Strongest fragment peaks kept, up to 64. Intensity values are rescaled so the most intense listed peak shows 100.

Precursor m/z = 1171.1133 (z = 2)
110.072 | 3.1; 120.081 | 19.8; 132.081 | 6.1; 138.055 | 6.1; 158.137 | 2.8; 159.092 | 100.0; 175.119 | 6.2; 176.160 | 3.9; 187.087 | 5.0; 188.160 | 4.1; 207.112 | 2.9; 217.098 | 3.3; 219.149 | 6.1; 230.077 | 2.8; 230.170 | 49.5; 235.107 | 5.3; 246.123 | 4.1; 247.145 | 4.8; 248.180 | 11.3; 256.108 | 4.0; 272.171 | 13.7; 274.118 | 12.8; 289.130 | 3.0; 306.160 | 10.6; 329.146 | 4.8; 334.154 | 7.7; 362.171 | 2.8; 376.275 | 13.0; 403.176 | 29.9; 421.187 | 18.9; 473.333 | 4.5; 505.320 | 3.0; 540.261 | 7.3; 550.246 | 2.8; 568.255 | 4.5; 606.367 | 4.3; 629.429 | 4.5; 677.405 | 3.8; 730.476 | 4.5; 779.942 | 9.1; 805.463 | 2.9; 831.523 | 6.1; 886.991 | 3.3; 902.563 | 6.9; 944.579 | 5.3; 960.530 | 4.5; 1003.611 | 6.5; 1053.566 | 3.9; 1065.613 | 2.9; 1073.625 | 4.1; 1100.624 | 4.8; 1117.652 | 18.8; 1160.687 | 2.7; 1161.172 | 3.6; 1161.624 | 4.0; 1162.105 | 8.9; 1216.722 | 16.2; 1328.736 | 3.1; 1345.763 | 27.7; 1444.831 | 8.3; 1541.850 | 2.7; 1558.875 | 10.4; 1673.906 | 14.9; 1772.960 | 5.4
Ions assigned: 175.119: y1 | 272.171: y2 | 629.429: y3 | 730.476: y4 | 831.523: y5 | 902.563: y6 | 1003.611: y7 | 1117.652: y8 | 1216.722: y9 | 1345.763: y10 | 1444.831: y11 | 235.107: b2 | 421.187: b3 | 568.255: b4 | 1100.624: y8-NH3 | 1328.736: y10-NH3 | 1541.850: y12-H2O | 217.098: b2-H2O | 403.176: b3-H2O | 550.246: b4-H2O | 207.112: a2 | 540.261: a4 | 1162.105: precursor-H2O²⁺ | 219.149: int(FV-CO) | 246.123: int(SW-CO) | 247.145: int(FV) | 256.108: int(SW-H2O) | 274.118: int(SW) | 306.160: int(WF-CO) | 334.154: int(WF) | 362.171: int(FVD) | 120.081: imm F | 159.092: imm W | 230.170: cleaved tag
Peptide: FSWFVDDVEVNTATTK(tmt)PR
Probability: 0.90
PTMs: a TMT 6/10/11-plex tag on K16 | Formula: C104[13C]4H162N25[15N]O32 | Theoretical neutral mass: 2340.1953 Da | Error: +7.1 ppm | Cleavages seen: 14 of 17 | From protein: Ig-like domain-containing protein (A0A3Q1M3L6) | Location: 181-198 | Protein's organism: Bos taurus | Measured neutral mass: 2340.212 Da

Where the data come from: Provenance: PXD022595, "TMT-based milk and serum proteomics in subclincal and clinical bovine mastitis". The sample is from Bos taurus. Experimental condition: material: serum. The sample was digested using trypsin. Spectra from Q Exactive.